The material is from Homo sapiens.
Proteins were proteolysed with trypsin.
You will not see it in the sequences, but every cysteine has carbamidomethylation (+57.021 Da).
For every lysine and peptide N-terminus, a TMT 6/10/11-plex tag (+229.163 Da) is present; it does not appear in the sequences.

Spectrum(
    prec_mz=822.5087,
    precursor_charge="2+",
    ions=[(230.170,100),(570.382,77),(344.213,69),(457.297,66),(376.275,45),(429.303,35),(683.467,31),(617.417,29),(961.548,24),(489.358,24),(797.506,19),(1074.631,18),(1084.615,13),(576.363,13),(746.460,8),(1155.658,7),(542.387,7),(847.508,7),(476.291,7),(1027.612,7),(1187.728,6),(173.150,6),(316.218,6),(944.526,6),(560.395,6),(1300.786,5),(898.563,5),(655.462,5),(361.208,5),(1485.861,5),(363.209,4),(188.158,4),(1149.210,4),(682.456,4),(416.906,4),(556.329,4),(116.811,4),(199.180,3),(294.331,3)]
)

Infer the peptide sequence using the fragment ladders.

Since the precursor at m/z 822.5087 has charge 2+, its neutral mass is 1643.003 Da.

y series | from C-terminus | start H2O + H+ (19.018):
y1 376.275: +357.257 = K(+229.16)
y2 489.358: +113.083 = L/I
y3 560.395: +71.037 = A
y4 617.417: +57.022 = G
y5 746.460: +129.043 = E
y6 847.508: +101.048 = T
y7 961.548: +114.040 = N
y8 1074.631: +113.083 = L/I
y9 1187.728: +113.097 = L/I
From the last y ion to the whole peptide (MH+): 456.28 = tentatively A + R, or L/I + N, or Q + V, after taking off the terminal +229.16, order unknown

Starting from a proton (1.007), the b series reads from the N-terminus:
b1 344.213: +343.206 = N with the terminal +229.16
b2 457.297: +113.084 = L/I
b3 570.382: +113.085 = L/I
b4 683.467: +113.085 = L/I
b5 797.506: +114.039 = N
b6 898.563: +101.057 = T
b7 1027.612: +129.049 = E
b8 1084.615: +57.003 = G
b9 1155.658: +71.043 = A
Delta mass, final b ion to full peptide (MH+ minus water): 470.34 = tentatively K(+229.16) + L/I, order unknown

The peptide that matches is NLLINTEGAIK, with a calculated mass of 1643.002 Da. The ladders do not distinguish L from I.

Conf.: 99%
Peaks accounted for: intact tag (230.170), a1 (316.218), b1 (344.213), y1 (376.275), a2 (429.303), b2 (457.297), y2 (489.358), a3 (542.387), y3 (560.395), b3 (570.382), y4 (617.417), b4 (683.467), y5 (746.460), b5 (797.506), y6 (847.508), b6 (898.563), y7-NH3 (944.526), y7 (961.548), b7 (1027.612), y8 (1074.631), b8 (1084.615), b9 (1155.658), y9 (1187.728), y10 (1300.786)